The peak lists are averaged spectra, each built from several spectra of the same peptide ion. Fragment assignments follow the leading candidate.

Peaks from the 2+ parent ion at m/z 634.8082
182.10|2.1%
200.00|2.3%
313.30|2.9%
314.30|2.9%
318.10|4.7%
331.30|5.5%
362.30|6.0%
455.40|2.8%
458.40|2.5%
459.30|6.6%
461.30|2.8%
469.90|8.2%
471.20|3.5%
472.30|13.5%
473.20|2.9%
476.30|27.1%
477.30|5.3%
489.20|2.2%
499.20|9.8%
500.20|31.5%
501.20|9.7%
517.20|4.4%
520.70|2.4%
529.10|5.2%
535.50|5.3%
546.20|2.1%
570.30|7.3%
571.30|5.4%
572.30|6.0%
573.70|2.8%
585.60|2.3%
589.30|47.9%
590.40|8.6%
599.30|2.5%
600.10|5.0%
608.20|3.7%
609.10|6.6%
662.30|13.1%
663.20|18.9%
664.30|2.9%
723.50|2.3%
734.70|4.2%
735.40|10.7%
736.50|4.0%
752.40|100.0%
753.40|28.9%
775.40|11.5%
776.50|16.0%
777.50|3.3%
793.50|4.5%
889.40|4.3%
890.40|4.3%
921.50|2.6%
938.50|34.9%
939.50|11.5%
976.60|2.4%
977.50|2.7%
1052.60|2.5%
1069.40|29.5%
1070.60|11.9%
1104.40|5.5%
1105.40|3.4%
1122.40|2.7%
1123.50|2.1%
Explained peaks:
  182.10 b2-H2O
  200.00 b2
  331.30 b3
  362.30 y3
  459.30 y4-NH3
  469.90 y7(2+)
  476.30 y4
  477.30 y4 isotope
  489.20 a4
  499.20 b4-H2O
  500.20 b4-NH3
  501.20 b4-NH3 isotope
  517.20 b4
  572.30 y5-NH3
  589.30 y5
  590.40 y5 isotope
  662.30 b5-H2O
  663.20 b5-NH3
  664.30 b5-NH3 isotope
  735.40 y6-NH3
  736.50 y6-NH3 isotope
  752.40 y6
  753.40 y6 isotope
  775.40 b6-H2O
  776.50 b6-NH3
  777.50 b6-NH3 isotope
  793.50 b6
  889.40 b7-H2O
  921.50 y7-NH3
  938.50 y7
  939.50 y7 isotope
  977.50 b8-NH3
  1052.60 y8-NH3
  1069.40 y8
  1070.60 y8 isotope
Best hit: QAMWYINSQK
Estimated probability: 0.99
Alternatives: -
Share of listed intensity explained: 81%
Cleavages seen: 6 of 9
Protein match: DNA helicase II (uvrD, P03018)
Species: Escherichia coli
Order not fixed by the main ion series: Q1-A2, S8-K10

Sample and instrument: Derived from Escherichia coli. The data were collected using CID fragmentation. MS2 resolution: low (0.5 m/z tolerance).